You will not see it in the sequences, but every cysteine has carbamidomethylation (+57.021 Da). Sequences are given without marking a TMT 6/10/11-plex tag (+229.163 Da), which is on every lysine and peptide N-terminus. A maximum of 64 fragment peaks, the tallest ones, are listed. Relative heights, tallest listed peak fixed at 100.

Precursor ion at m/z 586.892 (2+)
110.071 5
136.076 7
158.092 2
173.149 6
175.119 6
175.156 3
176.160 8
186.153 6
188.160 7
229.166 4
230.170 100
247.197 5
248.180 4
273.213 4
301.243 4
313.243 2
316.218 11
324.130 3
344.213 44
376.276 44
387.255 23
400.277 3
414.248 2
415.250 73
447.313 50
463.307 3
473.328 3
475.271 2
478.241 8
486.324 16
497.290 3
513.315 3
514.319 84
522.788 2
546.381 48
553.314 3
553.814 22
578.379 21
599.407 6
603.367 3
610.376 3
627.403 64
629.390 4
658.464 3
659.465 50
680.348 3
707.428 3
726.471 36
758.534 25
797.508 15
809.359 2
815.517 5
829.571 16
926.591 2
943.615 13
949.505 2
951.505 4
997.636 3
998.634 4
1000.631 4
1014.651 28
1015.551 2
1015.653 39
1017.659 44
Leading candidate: NAVIVAK (secure)
Molecular formula: C48[13C]8H99N11[15N]2O13; Theoretical neutral mass: 1171.7694 Da; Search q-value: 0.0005; Measured neutral mass: 1171.769 Da; Order not fixed by the main ion series: none
Annotation: intact tag (230.170) | b3 (514.319) | b2 (415.250) | b4 (627.403) | y4 (659.465) | y2 (447.313) | y3 (546.381) | b1 (344.213) | y1 (376.276) | b5 (726.471) | y5 (758.534) | a2 (387.255) | prec-NH3^2 (578.379) | a3 (486.324) | y6 (829.571) | b6 (797.508) | a1 (316.218) | a4 (599.407) | b3-NH3 (497.290) | b4-NH3 (610.376)

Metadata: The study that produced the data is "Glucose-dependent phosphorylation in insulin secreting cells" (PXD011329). Material from Rattus norvegicus was analysed. Recorded for this sample: strain: INS-1E; material: cell lysate; medium: Krebs-Ringer bicarbonate HEPES buffer; multiplexed conditions: high glucose 16.7 mM and low glucose 2.5 mM at 5, 30 and 60 min. enzyme=trypsin. Instrument: LTQ Orbitrap Elite.